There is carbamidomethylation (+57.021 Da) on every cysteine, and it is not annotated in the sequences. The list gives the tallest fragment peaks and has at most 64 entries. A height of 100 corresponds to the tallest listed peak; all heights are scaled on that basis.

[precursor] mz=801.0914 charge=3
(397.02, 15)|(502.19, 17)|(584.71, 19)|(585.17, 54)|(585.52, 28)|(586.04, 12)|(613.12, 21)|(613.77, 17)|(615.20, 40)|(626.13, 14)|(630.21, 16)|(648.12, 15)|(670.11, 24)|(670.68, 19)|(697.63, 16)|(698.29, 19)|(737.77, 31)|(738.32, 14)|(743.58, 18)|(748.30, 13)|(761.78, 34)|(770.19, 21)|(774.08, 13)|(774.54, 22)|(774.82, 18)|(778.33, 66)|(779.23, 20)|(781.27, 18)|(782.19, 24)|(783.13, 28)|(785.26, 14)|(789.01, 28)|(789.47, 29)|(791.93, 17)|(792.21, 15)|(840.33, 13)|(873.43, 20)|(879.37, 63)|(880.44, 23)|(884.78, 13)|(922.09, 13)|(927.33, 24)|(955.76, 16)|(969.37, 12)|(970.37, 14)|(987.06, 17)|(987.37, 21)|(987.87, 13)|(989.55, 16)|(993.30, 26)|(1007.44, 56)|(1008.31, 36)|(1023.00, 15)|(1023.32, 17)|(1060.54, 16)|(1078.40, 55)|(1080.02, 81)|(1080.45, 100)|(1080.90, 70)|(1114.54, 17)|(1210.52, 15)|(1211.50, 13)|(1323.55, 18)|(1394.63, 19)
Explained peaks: {"y4": 502.19, "y5": 615.20, "y6": 778.33, "y7": 879.37, "y8": 1007.44, "y9": 1078.40, "y13++": 737.77, "y14++": 781.27, "y19++": 1023.00, "b6": 626.13, "b8": 840.33, "b9": 927.33, "b12": 1210.52, "b13": 1323.55, "b14": 1394.63, "b14++": 698.29, "b15++": 761.78, "b17-H2O++": 884.78, "y6 M+1": 779.23, "y7 M+1": 880.44, "y8 M+1": 1008.31, "b12 M+1": 1211.50}
Hits:
#1 VEKPDGTLSPDAIAQTYIDVLR: almost certain, 99%
Modifications: none; Chemical formula: C106H173N27O36; Precursor error: -0.5 ppm; Bond coverage: 11 of 21; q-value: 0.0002; Measured neutral mass: 2400.252 Da

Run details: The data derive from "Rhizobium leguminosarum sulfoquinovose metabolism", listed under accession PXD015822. Sample species: Rhizobium cf. leguminosarum. For digestion, trypsin was used. Which instrument and fragmentation? LTQ Orbitrap Elite and CID. Fragment masses are of low resolution, good to about 0.5 m/z.